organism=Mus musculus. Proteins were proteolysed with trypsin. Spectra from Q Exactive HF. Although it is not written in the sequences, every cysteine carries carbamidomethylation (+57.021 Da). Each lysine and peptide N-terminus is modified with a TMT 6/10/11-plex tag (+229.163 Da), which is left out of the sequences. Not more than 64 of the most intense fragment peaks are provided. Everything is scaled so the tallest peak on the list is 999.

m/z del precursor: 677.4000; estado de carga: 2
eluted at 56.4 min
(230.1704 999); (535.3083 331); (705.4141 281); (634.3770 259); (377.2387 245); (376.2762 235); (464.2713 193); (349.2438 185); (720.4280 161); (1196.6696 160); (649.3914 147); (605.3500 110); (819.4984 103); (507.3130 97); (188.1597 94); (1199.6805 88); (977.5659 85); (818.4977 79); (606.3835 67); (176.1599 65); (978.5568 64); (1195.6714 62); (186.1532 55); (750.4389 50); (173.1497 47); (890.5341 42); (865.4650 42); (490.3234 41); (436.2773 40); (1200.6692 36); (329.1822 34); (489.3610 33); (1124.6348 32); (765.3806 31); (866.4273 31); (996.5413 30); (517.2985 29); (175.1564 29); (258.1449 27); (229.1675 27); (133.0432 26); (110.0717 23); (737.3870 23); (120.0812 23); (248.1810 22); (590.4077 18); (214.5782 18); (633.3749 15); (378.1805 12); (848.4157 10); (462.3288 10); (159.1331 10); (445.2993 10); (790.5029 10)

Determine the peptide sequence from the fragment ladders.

The precursor, m/z 677.4000 with charge state 2+, has neutral mass 1352.785 Da.

y series, reading in from the C-terminus, initial value water plus a proton (19.018):
y1 376.2762: +357.2584 = K(+229.16)
y3 649.3914: +273.1152 = a gap that fits C(+57.02) + L/I, or S + W (order open)
y4 720.4280: +71.0366 = A
y5 819.4984: +99.0704 = V
y6 890.5341: +71.0357 = A
y7 977.5659: +87.0318 = S
Last y -> MH+ (whole peptide): 376.23 = F with the terminal +229.16

b-ion series, N-terminus onward, starting at 1.007 (a proton):
b1 377.2387: +376.2314 = F with the terminal +229.16
b2 464.2713: +87.0326 = S
b3 535.3083: +71.0370 = A
b4 634.3770: +99.0687 = V
b5 705.4141: +71.0371 = A
b6 818.4977: +113.0836 = L/I
Beyond the last b ion, up to the whole peptide (MH+, less water): 517.28 = a gap that fits C(+57.02) + K(+229.16) (order open)

From b 818.4977, y 376.2762 and the neutral mass: 160.03 = C(+57.02)

FSAVALCK, calculated mass 1352.789 Da, is the peptide that was matched. These steps cannot tell L from I.

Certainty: 90%
Explained peaks: 376.2762 [y1], 649.3914 [y3], 720.4280 [y4], 819.4984 [y5], 890.5341 [y6], 977.5659 [y7], 377.2387 [b1], 464.2713 [b2], 535.3083 [b3], 634.3770 [b4], 705.4141 [b5], 818.4977 [b6], 517.2985 [b3-H2O], 349.2438 [a1], 436.2773 [a2], 507.3130 [a3], 606.3835 [a4], 790.5029 [a6], 258.1449 [int. SAV], 329.1822 [int. SAVA], 120.0812 [imm. F], 133.0432 [imm. C(cam)], 230.1704 [intact tag]